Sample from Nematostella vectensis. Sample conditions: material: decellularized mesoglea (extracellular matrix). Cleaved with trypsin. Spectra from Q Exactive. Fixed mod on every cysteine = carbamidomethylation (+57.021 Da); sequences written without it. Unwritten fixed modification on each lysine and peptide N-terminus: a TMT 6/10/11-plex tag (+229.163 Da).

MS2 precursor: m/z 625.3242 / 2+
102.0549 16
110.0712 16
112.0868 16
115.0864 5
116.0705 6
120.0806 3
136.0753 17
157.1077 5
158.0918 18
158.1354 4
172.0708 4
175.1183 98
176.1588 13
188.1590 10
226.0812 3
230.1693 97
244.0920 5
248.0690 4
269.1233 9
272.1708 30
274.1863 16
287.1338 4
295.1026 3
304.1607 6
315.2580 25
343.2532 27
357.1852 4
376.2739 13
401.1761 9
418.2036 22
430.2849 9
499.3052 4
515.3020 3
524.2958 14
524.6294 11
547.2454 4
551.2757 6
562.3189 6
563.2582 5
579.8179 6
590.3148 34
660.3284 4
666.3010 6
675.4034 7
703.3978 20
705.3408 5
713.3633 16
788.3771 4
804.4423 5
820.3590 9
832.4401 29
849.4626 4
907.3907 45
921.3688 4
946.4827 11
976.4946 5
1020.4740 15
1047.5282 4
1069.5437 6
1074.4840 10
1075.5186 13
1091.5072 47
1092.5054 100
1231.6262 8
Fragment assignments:
* 175.1183 = y1 +R
* 304.1607 = y2 +E
* 418.2036 = y3 +N
* 547.2454 = y4 +E
* 660.3284 = y5 +L
* 820.3590 = y6 +C
* 907.3907 = y7 +S
* 343.2532 = b1 +I
* 430.2849 = b2 +S
* 590.3148 = b3 +C
* 703.3978 = b4 +L
* 832.4401 = b5 +E
* 946.4827 = b6 +N
* 1075.5186 = b7 +E
* 157.1077 = y1-H2O
* 158.0918 = y1-NH3
* 287.1338 = y2-NH3
* 401.1761 = y3-NH3
* 315.2580 = a1
* 562.3189 = a3
* 675.4034 = a4
* 804.4423 = a5
* 1047.5282 = a7
* 102.0549 = imm(E)
* 112.0868 = imm(R-NH3)
* 230.1693 = intact tag
Possible sequences: {"ISCLENER": "99%"}
Bonds covered: 7 of 7; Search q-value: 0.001; Order not fixed by the main ion series: none